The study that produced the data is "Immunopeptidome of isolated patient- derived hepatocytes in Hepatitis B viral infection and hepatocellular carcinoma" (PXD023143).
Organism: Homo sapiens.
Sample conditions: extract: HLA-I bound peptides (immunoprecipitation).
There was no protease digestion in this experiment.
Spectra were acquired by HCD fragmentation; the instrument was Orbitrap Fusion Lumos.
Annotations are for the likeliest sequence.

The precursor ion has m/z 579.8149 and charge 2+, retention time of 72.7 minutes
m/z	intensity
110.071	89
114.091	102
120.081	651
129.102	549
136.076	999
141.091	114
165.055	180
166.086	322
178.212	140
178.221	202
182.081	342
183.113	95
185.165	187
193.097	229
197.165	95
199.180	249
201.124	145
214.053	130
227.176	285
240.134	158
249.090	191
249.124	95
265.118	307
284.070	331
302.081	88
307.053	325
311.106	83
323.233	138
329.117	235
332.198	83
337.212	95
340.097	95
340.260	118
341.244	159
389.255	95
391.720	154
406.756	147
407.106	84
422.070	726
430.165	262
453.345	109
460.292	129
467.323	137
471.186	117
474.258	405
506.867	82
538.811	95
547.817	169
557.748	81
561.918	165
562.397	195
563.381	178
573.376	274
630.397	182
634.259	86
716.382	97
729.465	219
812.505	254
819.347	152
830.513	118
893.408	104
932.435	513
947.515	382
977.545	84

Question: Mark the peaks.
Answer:
182.081: y1
329.117: y2
430.165: y3
389.255: b3
460.292: b4
573.376: b5
630.397: b6
729.465: b7
830.513: b8
977.545: b9
265.118: y2-CH4SO
311.106: y2-H2O
812.505: b8-H2O
406.756: b8-H2O 2+
547.817: parent-CH4SO 2+
332.198: LFA internal
120.081: F immonium
136.076: Y immonium

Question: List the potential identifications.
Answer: KLFALGVTM(ox)Y
Estimated probability: 99%
Other candidates: none found